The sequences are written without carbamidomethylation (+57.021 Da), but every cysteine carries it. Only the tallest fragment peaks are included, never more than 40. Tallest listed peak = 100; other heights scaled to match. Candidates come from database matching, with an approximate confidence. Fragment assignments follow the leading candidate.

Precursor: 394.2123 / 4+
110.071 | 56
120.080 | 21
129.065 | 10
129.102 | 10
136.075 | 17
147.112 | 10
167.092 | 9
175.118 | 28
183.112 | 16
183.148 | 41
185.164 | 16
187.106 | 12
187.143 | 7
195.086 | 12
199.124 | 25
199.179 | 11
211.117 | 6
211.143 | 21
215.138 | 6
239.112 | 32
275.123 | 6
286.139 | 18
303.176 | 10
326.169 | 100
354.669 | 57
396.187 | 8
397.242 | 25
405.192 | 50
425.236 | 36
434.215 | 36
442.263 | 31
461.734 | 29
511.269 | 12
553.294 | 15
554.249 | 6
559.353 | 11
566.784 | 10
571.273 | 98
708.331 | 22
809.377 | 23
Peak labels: y1 +R 175.118, y2 +Q 303.176, y3 +M 434.215, y4 +H 571.273, y4++ 286.139, y5 +H 708.331, y5++ 354.669, y6 +T 809.377, y6++ 405.192, y7++ +I 461.734, y8++ +V 511.269, b2 +PI 211.143, b3 +D 326.169, b4 +V 425.236, b5 +Q 553.294, y4-NH3 554.249, y6-H2O++ 396.187, y9-NH3++ 566.784, a2 183.148, a4 397.242, int IT-CO 187.143, int TH-CO 211.117, int IT 215.138, int TH 239.112, int HH 275.123, int QVIT 442.263, Imm-H 110.071
Hits:
  PIDVQVITHHMQR, 0.99
Chemical formula: C68H112N22O19S; Calculated monoisotopic mass: 1572.8195 Da; Error: +0.4 ppm; Share of listed intensity explained: 82%; Backbone bonds with an ion: 11 of 12; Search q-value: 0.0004; Neutral mass: 1572.820 Da

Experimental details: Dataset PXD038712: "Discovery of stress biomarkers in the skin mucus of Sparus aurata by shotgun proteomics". The sample analysed here came from Sparus aurata. The peptides come from proteins digested with trypsin. Data acquired on Q Exactive.